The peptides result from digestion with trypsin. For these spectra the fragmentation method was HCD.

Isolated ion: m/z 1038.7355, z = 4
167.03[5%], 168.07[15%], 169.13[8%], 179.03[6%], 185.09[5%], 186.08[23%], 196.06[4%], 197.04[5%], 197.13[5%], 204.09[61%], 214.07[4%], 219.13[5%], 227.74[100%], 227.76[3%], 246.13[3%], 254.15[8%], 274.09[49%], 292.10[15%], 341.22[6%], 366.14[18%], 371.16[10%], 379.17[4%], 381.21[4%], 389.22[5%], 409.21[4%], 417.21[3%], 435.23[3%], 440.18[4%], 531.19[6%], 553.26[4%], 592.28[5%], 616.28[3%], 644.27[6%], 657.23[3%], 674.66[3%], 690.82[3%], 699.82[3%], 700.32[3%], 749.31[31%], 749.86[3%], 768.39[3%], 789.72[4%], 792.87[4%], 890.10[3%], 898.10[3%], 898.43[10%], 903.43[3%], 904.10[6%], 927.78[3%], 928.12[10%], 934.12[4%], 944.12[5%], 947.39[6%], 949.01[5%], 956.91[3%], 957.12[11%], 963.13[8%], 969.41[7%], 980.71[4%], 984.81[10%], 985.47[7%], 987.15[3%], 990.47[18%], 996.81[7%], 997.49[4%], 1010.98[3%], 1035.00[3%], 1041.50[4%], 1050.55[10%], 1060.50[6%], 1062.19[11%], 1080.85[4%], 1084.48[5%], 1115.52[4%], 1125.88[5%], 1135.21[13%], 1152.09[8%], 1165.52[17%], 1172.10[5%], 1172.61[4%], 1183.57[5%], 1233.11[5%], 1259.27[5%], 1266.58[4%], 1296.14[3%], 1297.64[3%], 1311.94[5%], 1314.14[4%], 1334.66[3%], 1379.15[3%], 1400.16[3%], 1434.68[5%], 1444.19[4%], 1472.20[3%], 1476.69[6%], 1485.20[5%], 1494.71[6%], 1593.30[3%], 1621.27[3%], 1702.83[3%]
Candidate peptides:
* [Gln->pyro-Glu]-QPSIASQHHDVTNVSTPTHVVFSSSTASTPVGYPSGEC[Carbamidomethyl]IS - 0.90
Modified residues: cyclisation to pyroglutamate on the N-terminus and carbamidomethylation on C38 | Calculated mass: 4150.9178 Da | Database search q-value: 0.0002 | Neutral mass: 4150.913 Da | Residues the ladder does not order: Q1-I4, A5-D10, V14-S15, T16-H19, V21-S25, T26-A27, P30-V31, P34-E37, I39-S40
Fragment annotation:
* 219.13 = y_2+ +IS
* 379.17 = y_3+ +C[Carbamidomethyl]
* 749.31 = y_7+
* 969.41 = y_9+ +GY
* 1165.52 = y_11+ +PV
* 1266.58 = y_12+ +T
* 1434.68 = y_28++
* 1485.20 = y_29++ +T
* 409.21 = b_4+
* 1084.48 = b_10+
* 1183.57 = b_11+ +V
* 592.28 = b_11++
* 699.82 = b_13++ +TN
* 792.87 = b_15++ +VS
* 1010.98 = b_19++
* 1060.50 = b_20++ +V
* 1314.14 = b_25++
* 1400.16 = b_27++ +TA
* 1080.85 = b_32+++
* 1135.21 = b_33+++ +Y
* 1311.94 = b_38+++
* 1476.69 = y_29-NH3++
* 690.82 = b_13-H2O++
* 381.21 = a_4+
* 700.32 = b_13++ 13C
Another precursor seems to contribute: APSHQGPVEPDPM[Oxidation]LSFTPVTLQSRPEPSSGDGAPVPEPPK, charge 4, m/z 1038.01; its peaks: y_3+ 341.22, b_9+ 903.43, b_11+ 1115.52, y_14+ 1334.66